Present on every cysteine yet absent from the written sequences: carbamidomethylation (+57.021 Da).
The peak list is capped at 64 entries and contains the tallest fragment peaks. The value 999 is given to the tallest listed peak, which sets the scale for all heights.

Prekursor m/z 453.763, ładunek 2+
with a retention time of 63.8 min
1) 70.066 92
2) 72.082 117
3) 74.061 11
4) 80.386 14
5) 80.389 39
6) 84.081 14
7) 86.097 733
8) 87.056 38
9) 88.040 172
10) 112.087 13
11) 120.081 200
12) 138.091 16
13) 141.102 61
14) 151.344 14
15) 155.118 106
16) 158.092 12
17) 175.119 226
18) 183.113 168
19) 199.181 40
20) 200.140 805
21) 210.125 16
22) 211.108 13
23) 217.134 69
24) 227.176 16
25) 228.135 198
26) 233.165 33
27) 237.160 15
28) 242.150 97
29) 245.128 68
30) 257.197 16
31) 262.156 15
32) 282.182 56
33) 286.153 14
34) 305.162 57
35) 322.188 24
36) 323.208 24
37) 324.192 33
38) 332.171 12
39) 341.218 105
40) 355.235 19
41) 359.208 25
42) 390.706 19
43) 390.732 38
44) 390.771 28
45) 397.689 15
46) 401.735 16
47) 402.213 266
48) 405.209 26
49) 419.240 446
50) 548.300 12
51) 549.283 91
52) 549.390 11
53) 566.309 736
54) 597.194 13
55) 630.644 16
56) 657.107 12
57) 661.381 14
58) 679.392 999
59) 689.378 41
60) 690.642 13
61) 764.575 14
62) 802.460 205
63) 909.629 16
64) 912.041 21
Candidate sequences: {"NLLFPFR": "99%"}
Chemical formula: C45H67N11O9; Theoretical neutral mass: 905.5123 Da; Share of listed intensity explained: 77%; Bonds covered: 5 of 6; Measured neutral mass: 905.511 Da; Residues the ladder does not order: N1-L2
Ions assigned: 679.392 y5, 200.140 a2, 566.309 y4, 86.097 Imm-L/I, 419.240 y3, 402.213 y3-NH3, 175.119 y1, 120.081 Imm-F, 228.135 b2, 341.218 b3, 70.066 Imm-P, 549.283 y4-NH3, 217.134 int FP-CO, 245.128 int FP, 305.162 y2-NH3, 199.181 int LL-CO, 87.056 a1, 324.192 b3-NH3, 322.188 y2, 323.208 b3-H2O, 227.176 int LL, 210.125 b2-H2O, 211.108 b2-NH3, 112.087 Imm-R-NH3, 548.300 y4-H2O, 158.092 y1-NH3

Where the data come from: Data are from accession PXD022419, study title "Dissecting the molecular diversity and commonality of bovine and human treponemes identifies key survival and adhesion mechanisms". Sample details: organism: Treponema phagedenis; material: cell pellet. Protease for the digest: trypsin. For these measurements the instrument was Q Exactive.